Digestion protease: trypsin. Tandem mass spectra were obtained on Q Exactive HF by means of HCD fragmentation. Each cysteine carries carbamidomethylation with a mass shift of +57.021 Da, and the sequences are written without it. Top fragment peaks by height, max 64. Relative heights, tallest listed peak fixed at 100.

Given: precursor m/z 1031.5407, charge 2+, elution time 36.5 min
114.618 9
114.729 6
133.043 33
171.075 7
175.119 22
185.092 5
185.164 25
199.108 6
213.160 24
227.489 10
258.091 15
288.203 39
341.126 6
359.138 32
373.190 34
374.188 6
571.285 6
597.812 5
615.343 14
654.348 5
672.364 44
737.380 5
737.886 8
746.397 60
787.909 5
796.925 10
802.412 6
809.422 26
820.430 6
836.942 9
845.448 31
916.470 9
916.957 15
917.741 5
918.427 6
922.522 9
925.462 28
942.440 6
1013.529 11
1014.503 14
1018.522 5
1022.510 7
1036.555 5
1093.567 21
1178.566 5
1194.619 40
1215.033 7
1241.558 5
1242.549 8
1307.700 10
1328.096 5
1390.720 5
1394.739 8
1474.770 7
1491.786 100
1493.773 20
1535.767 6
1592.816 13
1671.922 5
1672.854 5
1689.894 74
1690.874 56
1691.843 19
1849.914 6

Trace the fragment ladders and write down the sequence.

The precursor ion (m/z 1031.5407, charge 2+) has a neutral mass of 2061.067 Da.

From the C-terminus, the y series, with water plus one proton (19.018) as its origin:
y1 175.119: +156.101 = R
y2 288.203: +113.084 = L/I
y? 615.343: +327.140 = residues left unassigned
y? 672.364: +57.021 = G
y? 809.422: +137.058 = H
y? 922.522: +113.100 = L/I
y? 1036.555: +114.033 = N
y? 1093.567: +57.012 = G
y? 1194.619: +101.052 = T
y? 1307.700: +113.081 = L/I
y? 1394.739: +87.039 = S
y? 1491.786: +97.047 = P
y? 1592.816: +101.030 = T
y? 1849.914: +257.098 = a mass that would fit A + W, or C(+57.02) + P, or E + Q
The whole peptide (MH+) lies 212.16 above the last y ion, matching a mass that would fit L/I + V

The b ladder begins at 1.007 (a proton) and is read from the N-terminus:
b2 213.160: +212.153 = a mass that would fit L/I + V
b3 373.190: +160.030 = C(+57.02)
b5 571.285: +198.095 = a mass that would fit P + T
b? 1390.720: +819.435 = residues left unassigned

Between the cleavages of b 373.190 and y 1592.816, by the precursor mass: 97.08 = P

These singly charged ions give only part of the sequence: <212.153>CPTPSLTGNLHG<327.140>LR. Any L could be I.

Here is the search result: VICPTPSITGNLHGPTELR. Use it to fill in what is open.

- VI: calculated 212.152, observed 212.153
- PTE: calculated 327.143, observed 327.140
The peptide's calculated mass is 2061.068 Da.

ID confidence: near certain
Peak labels:
* 133.043 = imm C(cam)
* 175.119 = y1
* 185.092 = PS internal
* 185.164 = a2
* 199.108 = PT internal
* 213.160 = b2
* 258.091 = CP internal
* 288.203 = y2
* 341.126 = CPT-H2O internal
* 359.138 = CPT internal
* 373.190 = b3
* 571.285 = b5
* 597.812 = y11(2+)
* 615.343 = y5
* 654.348 = y12(2+)
* 672.364 = y6
* 737.380 = y14-H2O(2+)
* 737.886 = y14-NH3(2+)
* 746.397 = y14(2+)
* 787.909 = y15-H2O(2+)
* 796.925 = y15(2+)
* 809.422 = y7
* 836.942 = y16-NH3(2+)
* 845.448 = y16(2+)
* 916.470 = y17-H2O(2+)
* 916.957 = y17-NH3(2+)
* 922.522 = y8
* 925.462 = y17(2+)
* 1036.555 = y9
* 1093.567 = y10
* 1194.619 = y11
* 1307.700 = y12
* 1390.720 = b13
* 1394.739 = y13
* 1474.770 = y14-NH3
* 1491.786 = y14
* 1592.816 = y15
* 1672.854 = y16-NH3
* 1689.894 = y16
* 1849.914 = y17